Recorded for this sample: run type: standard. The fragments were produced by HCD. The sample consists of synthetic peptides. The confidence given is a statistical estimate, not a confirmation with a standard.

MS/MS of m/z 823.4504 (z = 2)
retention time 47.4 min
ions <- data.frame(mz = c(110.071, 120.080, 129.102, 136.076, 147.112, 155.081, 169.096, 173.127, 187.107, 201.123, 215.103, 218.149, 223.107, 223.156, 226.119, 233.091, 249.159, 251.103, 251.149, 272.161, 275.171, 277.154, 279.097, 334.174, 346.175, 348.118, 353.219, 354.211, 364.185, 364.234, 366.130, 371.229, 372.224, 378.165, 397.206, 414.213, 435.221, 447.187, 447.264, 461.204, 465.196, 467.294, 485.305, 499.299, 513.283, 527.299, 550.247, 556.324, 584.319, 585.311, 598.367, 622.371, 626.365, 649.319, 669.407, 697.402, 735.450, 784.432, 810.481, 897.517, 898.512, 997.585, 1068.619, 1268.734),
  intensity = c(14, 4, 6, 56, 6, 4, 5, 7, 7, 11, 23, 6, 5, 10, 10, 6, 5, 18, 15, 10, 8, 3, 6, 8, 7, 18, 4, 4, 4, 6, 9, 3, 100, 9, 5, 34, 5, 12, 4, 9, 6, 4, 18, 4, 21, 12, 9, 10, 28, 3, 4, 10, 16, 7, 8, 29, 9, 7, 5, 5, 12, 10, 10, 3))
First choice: VDYSLAVYIHIPGAK, probability 0.99
Elemental formula: C78H120N18O21
Error: -0.8 ppm
Bond coverage: 13 of 14
Neutral mass: 1644.886 Da
What each peak is: 147.112 y1, 218.149 y2, 275.171 y3, 372.224 y4, 485.305 y5, 622.371 y6, 735.450 y7, 898.512 y8, 997.585 y9, 499.299 y9²⁺, 1068.619 y10, 1268.734 y12, 215.103 b2, 378.165 b3, 465.196 b4, 649.319 b6, 129.102 y1-H2O, 201.123 y2-NH3, 354.211 y4-H2O, 447.187 b4-H2O, 187.107 a2, 155.081 internal PG, 223.107 internal YS-CO, 223.156 internal IH-CO, 226.119 internal PGA, 233.091 internal YS-H2O, 249.159 internal YI-CO, 251.103 internal YS, 251.149 internal IH, 272.161 internal SLA, 277.154 internal YI, 279.097 internal DY, 334.174 internal AVY, 346.175 internal YSL-H2O, 348.118 internal DYS-H2O, 364.185 internal YSL, 364.234 internal IHI, 366.130 internal DYS, 371.229 internal SLAV, 414.213 internal YIH, 435.221 internal YSLA, 513.283 internal VYIH, 527.299 internal YIHI, 110.071 imm(H), 136.076 imm(Y)